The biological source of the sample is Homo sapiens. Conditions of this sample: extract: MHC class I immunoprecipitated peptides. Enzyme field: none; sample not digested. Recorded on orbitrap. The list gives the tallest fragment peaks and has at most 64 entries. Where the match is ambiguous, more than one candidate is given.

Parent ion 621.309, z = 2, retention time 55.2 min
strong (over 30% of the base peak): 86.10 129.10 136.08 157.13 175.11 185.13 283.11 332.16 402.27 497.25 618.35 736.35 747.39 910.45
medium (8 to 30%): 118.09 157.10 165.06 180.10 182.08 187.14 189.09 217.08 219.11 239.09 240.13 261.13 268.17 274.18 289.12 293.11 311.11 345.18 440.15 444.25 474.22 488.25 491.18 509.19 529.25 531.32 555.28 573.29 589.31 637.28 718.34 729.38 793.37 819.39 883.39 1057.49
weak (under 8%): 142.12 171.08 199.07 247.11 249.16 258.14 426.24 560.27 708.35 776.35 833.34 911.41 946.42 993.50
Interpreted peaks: 118.09 (y1 +V), 175.11 (y2 +G), 274.18 (y3 +V), 402.27 (y4 +K), 531.32 (y5 +E), 618.35 (y6 +S), 747.39 (y7 +E), 910.45 (y8 +Y), 1057.49 (y9 +M(+15.99)), 529.25 (y9++), 185.13 (b2 +AL), 332.16 (b3 +M(+15.99)), 157.10 (y2-H2O), 729.38 (y7-H2O), 993.50 (y9-CH4SO), 497.25 (y9-CH4SO++), 268.17 (b3-CH4SO), 560.27 (b5-CH4SO), 776.35 (b7-CH4SO), 157.13 (a2), 589.31 (prec-CH4SO++), 189.09 (internal ES-CO), 199.07 (internal ES-H2O), 217.08 (internal ES), 240.13 (internal EK-H2O), 258.14 (internal EK), 261.13 (internal LM(+15.99)), 283.11 (internal M(+15.99)Y-CO), 293.11 (internal YE), 311.11 (internal M(+15.99)Y), 345.18 (internal SEK), 440.15 (internal M(+15.99)YE), 444.25 (internal SEKV), 474.22 (internal ESEK), 509.19 (internal YESE), 86.10 (L/I immonium), 136.08 (Y immonium)
Match: ALM(+15.99)YESEKVGV
ID confidence: 0.99
Monoisotopic mass: 1240.6009 Da
Intensity explained: 68%
Backbone bonds with an ion: 9 of 10
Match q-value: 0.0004
Protein: Synaptosomal-associated protein 29 (SNAP29, O95721)
Observed mass: 1240.603 Da
Order not shown by the fragments: A1-L2